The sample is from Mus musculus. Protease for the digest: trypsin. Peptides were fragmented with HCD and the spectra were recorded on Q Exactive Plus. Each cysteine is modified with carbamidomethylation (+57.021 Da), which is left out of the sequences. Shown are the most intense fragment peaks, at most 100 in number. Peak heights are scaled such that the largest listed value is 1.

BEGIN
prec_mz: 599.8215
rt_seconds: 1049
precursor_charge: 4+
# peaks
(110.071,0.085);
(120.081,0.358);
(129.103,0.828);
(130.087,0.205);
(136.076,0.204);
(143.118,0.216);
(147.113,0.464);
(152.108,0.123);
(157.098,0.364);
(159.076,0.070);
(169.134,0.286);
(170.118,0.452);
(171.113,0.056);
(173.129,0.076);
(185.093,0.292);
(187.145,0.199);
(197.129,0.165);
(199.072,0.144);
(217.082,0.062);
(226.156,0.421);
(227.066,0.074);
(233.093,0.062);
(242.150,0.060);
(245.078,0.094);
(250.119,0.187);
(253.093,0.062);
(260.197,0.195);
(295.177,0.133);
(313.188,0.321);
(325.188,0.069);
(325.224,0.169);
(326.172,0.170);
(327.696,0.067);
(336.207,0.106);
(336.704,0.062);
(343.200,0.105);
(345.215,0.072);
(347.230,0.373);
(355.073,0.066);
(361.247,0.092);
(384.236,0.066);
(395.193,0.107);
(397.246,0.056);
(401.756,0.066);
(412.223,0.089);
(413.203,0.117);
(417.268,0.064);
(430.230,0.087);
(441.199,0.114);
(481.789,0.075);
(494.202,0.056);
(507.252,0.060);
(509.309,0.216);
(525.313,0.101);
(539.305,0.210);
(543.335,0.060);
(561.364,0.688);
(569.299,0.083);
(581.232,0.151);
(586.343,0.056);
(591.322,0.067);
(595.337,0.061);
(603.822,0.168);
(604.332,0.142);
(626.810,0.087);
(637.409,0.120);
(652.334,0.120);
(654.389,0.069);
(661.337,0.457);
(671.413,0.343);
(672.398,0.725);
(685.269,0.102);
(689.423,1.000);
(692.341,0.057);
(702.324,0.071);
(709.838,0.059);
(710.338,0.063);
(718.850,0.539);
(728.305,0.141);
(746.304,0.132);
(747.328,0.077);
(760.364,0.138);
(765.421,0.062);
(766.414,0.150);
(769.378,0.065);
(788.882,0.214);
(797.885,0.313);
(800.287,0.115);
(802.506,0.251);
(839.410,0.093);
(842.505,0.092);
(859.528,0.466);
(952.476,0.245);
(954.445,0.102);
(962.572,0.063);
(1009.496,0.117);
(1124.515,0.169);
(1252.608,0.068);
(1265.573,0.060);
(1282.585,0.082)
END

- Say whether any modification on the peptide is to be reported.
  Modified: yes (hydroxyisobutyrylation on K18).

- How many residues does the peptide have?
  21 amino acid residues.

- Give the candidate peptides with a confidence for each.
  SPKPVKPVEDEDDTGLQK[+86.0368]SLK [0.90]

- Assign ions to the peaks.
  689.423 y5
129.103 y1-H2O
672.398 y5-NH3
561.364 y4
718.850 b13++
859.528 y7
147.113 y1
661.337 b12++
226.156 int(PK)
347.230 y3
157.098 b3++
671.413 y5-H2O
313.188 b3
797.885 b15++
185.093 b2
169.134 int(PV-CO)
802.506 y6
143.118 int(GL-CO)
509.309 b5
788.882 b15-H2O++
539.305 b10++
130.087 y1-NH3
260.197 y2
326.172 int(PVE)
325.224 int(KPV)
603.822 b11++
197.129 int(PV)
199.072 int(DT-H2O)
760.364 b14-H2O++
295.177 b3-H2O
652.334 b12-H2O++
637.409 b6
441.199 int(PVED)
336.207 y5-H2O++
343.200 int(QK[+86.0368])
685.269 int(PVEDED)
245.078 int(ED)
842.505 y7-NH3
412.223 int(QK[+86.0368]S-H2O)
430.230 int(QK[+86.0368]S)
481.789 b9++
227.066 int(ED-H2O)
345.215 y5++
159.076 int(TG)
401.756 y6++
769.378 b14++
417.268 b8++
962.572 b9
710.338 b13-NH3++
217.082 int(DT)
336.704 y5-NH3++
242.150 int(LQ)
171.113 int(GL)